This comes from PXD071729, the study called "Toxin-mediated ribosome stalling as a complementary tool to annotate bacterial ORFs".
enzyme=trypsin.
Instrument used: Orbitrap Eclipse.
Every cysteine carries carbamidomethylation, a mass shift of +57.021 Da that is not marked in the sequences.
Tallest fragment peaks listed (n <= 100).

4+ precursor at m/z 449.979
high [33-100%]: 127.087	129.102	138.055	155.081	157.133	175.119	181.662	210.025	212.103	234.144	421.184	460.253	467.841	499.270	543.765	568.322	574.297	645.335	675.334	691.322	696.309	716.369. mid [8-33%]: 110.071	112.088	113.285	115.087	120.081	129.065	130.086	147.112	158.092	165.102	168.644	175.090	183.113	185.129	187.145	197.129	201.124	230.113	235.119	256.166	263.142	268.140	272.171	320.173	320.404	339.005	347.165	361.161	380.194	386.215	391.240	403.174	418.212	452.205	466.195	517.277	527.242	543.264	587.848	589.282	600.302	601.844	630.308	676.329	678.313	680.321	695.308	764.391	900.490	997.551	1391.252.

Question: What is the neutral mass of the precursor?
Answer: The calculation (m/z − 1.00728) × 4 returns 1795.887 Da.

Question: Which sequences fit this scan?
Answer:
* HPGEPAGGPPPKPTAGDSK, probability 99%

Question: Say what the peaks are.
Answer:
| m/z | ion |
|---|---|
| 110.071 | H immonium |
| 129.102 | y1-H2O |
| 130.086 | y1-NH3 |
| 147.112 | y1 |
| 175.090 | y3++ |
| 212.103 | internal GGP |
| 230.113 | y5-H2O++ |
| 234.144 | y2 |
| 235.119 | b2 |
| 380.194 | internal PAGGP |
| 403.174 | b4-H2O |
| 421.184 | b4 |
| 499.270 | y10++ |
| 589.282 | b6 |
| 675.334 | y7 |
| 900.490 | y9 |
| 997.551 | y10 |
Looks chimeric with: LAAAAEAAGR/2 at m/z 450.75, with y1 175.119, b2 185.129, b3 256.166, y6 574.297, y7 645.335, y8 716.369